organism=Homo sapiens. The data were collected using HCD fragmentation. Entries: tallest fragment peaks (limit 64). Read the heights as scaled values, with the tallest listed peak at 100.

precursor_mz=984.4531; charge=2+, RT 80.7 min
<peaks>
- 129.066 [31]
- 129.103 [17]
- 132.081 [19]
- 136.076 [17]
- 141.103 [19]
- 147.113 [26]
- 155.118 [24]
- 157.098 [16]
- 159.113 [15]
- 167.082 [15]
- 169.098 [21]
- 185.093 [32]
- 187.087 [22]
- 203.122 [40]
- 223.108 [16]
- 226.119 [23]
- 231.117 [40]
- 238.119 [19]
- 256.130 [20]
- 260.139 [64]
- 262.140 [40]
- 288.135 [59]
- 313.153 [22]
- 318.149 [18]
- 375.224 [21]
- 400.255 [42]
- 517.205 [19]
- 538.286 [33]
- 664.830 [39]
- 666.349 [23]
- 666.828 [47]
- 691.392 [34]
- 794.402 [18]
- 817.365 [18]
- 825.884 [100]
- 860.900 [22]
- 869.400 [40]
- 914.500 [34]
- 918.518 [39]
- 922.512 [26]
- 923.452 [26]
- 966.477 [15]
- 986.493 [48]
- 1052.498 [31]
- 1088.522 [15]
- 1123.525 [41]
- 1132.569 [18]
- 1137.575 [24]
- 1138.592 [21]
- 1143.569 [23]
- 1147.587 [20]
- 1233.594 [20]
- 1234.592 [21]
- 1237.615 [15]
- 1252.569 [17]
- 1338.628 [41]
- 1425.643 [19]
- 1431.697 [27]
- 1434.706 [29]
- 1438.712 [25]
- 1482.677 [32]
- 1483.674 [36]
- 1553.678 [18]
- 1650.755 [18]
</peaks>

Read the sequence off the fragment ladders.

The neutral mass of the precursor (m/z 984.4531, 2+) is 1966.892 Da.

The y-ion series, read from the C-terminus, with a start of 19.018 (water plus a proton):
y1 147.113: +128.095 = K
y2 262.140: +115.027 = D
y3 375.224: +113.084 = L/I
y4 538.286: +163.062 = Y
y5 666.349: +128.063 = Q
y6 794.402: +128.053 = Q
y7 923.452: +129.050 = E
y8 1052.498: +129.046 = E
y9 1123.525: +71.027 = A
y11 1338.628: +215.103 = a mass that would fit N + T, or Q + S
y12 1425.643: +87.015 = S
y13 1482.677: +57.034 = G
y15 1650.755: +168.078 = a mass that would fit A + P
Last y ion to MH+: 317.14 = unidentified residues

Take a proton (1.007) as the start and read the b series from the N-terminus:
b2 231.117: +230.110 = a mass that would fit E + T, or M + V
b3 318.149: +87.032 = S

Sequence with mass gaps: {230.110}S{168.078}GS{215.103}AEEQQYLDK. L = Leu or Ile.

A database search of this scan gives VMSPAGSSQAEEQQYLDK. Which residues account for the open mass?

Gap 230.110 -> VM (230.109)
Gap 168.078 -> PA (168.090)
Gap 215.103 -> SQ (215.091)
The whole peptide comes to 1966.894 Da, against 1966.892 measured.

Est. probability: 0.99
Interpreted peaks:
ion	m/z
y1-H2O	129.103
imm. Y	136.076
y1	147.113
a2	203.122
int PAG	226.119
b2	231.117
int SPA-H2O	238.119
int SPA	256.130
y2	262.140
int SPAG	313.153
b3	318.149
y3	375.224
y4	538.286
y5	666.349
y6	794.402
y15-NH3²⁺	817.365
y15²⁺	825.884
y16-NH3²⁺	860.900
y16²⁺	869.400
y7	923.452
y8	1052.498
y9	1123.525
y10-H2O	1233.594
y10-H2O M+1	1234.592
y11	1338.628
y12	1425.643
y13	1482.677
y13 M+1	1483.674
y15	1650.755